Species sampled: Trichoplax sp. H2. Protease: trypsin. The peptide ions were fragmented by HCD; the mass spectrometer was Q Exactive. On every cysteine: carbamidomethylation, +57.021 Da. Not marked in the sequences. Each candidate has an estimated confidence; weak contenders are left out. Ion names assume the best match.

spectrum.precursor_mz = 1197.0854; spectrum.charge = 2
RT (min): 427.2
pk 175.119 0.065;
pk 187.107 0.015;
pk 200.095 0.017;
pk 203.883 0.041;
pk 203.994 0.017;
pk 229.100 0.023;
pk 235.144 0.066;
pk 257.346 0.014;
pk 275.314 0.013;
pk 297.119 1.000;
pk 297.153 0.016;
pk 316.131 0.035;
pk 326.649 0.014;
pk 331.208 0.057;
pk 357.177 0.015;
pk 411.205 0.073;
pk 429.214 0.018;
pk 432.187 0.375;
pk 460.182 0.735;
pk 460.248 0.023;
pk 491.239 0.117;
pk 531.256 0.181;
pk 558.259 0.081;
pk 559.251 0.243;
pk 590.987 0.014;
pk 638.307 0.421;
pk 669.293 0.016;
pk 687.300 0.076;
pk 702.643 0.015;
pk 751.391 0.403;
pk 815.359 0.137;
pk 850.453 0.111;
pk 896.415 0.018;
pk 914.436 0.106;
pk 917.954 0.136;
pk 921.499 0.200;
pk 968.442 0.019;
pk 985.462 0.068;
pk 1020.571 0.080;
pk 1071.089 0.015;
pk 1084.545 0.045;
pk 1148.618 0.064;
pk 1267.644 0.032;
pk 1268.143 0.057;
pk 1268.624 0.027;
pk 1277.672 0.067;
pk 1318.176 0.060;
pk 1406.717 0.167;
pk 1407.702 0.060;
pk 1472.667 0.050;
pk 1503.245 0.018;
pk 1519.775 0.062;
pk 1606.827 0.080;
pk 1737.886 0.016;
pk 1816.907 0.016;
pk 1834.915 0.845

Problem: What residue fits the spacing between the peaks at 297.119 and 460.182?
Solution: gap=163.063; residue=tyrosine (Y); residue mass=163.063

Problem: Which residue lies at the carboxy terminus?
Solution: R, arginine.

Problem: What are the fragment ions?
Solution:
| m/z | ion |
|---|---|
| 175.119 | y1 +R |
| 331.208 | y3 +GV |
| 491.239 | y4 +C |
| 638.307 | y5 +F |
| 751.391 | y6 +I |
| 850.453 | y7 +V |
| 921.499 | y8 +A |
| 1020.571 | y9 +V |
| 1148.618 | y10 +Q |
| 1277.672 | y11 +E |
| 1406.717 | y12 +E |
| 1519.775 | y13 +I |
| 1606.827 | y14 +S |
| 1737.886 | y15 +M |
| 1834.915 | y16 +P |
| 917.954 | y16 2+ |
| 297.119 | b3 +[-17.0265]-QGQ |
| 460.182 | b4 +Y |
| 559.251 | b5 +V |
| 1472.667 | b13 |
| 1816.907 | y16-H2O |
| 432.187 | a4 |
| 531.256 | a5 |
| 229.100 | internal PM |
| 316.131 | internal PMS |
| 357.177 | internal EQV |
| 429.214 | internal PMSI |
| 558.259 | internal PMSIE |
| 687.300 | internal PMSIEE |

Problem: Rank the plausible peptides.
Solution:
- [-17.0265]-QGQYVPMSIEEQVAVIFCGVR (confidence 0.99)

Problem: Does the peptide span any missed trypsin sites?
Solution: None were missed.

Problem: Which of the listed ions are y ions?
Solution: y1, y3, y4, y5, y6, y7, y8, y9, y10, y11, y12, y13, y14, y15 and y16.

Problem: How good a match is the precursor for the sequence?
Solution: The error is +0.3 ppm relative to the theoretical m/z of 1197.0850.

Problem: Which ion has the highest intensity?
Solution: The annotation at m/z 297.119 is b3, which stands for the first 3 residues (QGQ), charge 1+.